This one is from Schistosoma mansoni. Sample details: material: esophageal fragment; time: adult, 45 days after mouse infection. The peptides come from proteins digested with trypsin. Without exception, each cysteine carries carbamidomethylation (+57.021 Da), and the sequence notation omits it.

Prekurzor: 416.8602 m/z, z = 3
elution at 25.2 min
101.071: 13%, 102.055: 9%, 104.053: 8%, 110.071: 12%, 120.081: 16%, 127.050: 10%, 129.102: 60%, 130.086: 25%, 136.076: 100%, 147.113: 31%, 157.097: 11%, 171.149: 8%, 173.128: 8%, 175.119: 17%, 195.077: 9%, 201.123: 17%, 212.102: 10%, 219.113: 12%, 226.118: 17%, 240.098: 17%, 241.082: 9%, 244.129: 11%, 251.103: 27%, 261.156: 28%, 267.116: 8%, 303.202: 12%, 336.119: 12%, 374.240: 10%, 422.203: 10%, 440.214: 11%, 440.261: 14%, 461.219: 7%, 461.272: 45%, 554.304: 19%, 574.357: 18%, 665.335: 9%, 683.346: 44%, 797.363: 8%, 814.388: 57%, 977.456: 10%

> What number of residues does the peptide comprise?
It has 11 residues.

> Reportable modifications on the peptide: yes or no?
No, none to report.

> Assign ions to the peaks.
y1 147.11; y3 303.20; y4 440.26; y5 554.30; y6 683.35; y7 814.39; y8 977.46; b2 157.10; y1-NH3 130.09; y6-H2O 665.34; y7-NH3 797.36; a2 129.10; a3 244.13; internal GDY 336.12; E immonium 102.06; M immonium 104.05; H immonium 110.07; Y immonium 136.08

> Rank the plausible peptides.
VGDYMENHGVK
Confidence in the match: high

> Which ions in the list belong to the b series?
b2.